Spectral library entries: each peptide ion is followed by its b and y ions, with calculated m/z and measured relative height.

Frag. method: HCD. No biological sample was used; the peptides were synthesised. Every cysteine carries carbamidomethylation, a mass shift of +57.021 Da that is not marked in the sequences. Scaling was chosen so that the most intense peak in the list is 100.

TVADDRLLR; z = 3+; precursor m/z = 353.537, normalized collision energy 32
175.119 24 y1
201.123 5 b2
279.198 31 y4 2+
288.203 6 y2
336.711 100 y5 2+
394.225 6 y6 2+
401.287 11 y3
429.743 63 y7 2+
479.277 23 y8 2+

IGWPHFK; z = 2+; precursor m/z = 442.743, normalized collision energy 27
147.113 4 y1
171.113 13 b2
264.650 1 y4 2+
294.181 13 y2
357.192 6 b3
357.690 12 y5 2+
386.200 6 y6 2+
431.240 18 y3
454.245 1 b4
528.293 99 y4
591.304 2 b5
714.372 16 y5
738.372 2 b6
771.394 100 y6

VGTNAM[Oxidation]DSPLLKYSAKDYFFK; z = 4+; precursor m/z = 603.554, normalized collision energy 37
147.113 85 y1
157.097 58 b2
258.145 19 b3
294.181 100 y2
372.188 7 b4
424.221 10 y6 2+
441.250 45 y3
443.225 18 b5
503.256 15 y8 2+
508.282 5 y12 3+
540.633 26 y13 3+
569.643 9 y14 3+
584.787 26 y9 2+
604.313 96 y4
648.835 48 y10 2+
656.997 5 y16 3+
657.656 4 b18 3+
705.377 41 y11 2+
719.340 55 y5
761.919 27 y12 2+
810.445 87 y13 2+
847.435 32 y6
853.961 37 y14 2+
911.475 40 y15 2+
918.472 35 y7
984.992 13 y16 2+
985.980 12 b18 2+
1005.504 69 y8
1020.511 18 y17 2+
1077.532 5 y18 2+
1168.567 89 y9
1296.662 55 y10
1409.746 16 y11

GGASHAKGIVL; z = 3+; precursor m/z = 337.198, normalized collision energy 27
115.050 26 b2
132.102 100 y1
186.087 6 b3
231.170 19 y2
273.119 3 b4
305.159 2 b7 2+
333.670 4 b8 2+
369.237 29 y7 2+
390.212 12 b9 2+
410.178 8 b5
412.753 9 y8 2+
439.746 3 b10 2+
448.272 8 y9 2+
476.782 10 y10 2+
481.215 13 b6
529.371 3 y5
600.408 7 y6
609.310 19 b7
666.332 27 b8
737.467 3 y7
779.416 30 b9

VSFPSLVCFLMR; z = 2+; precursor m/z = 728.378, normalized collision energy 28
175.119 11 y1
187.108 8 b2
306.159 6 y2
419.243 2 y3
469.751 2 y7 2+
561.794 100 y9 2+
566.312 10 y4
635.328 34 y10 2+
726.343 37 y5
825.411 37 y6
938.495 22 y7
1025.527 37 y8
1122.580 95 y9
1269.648 3 y10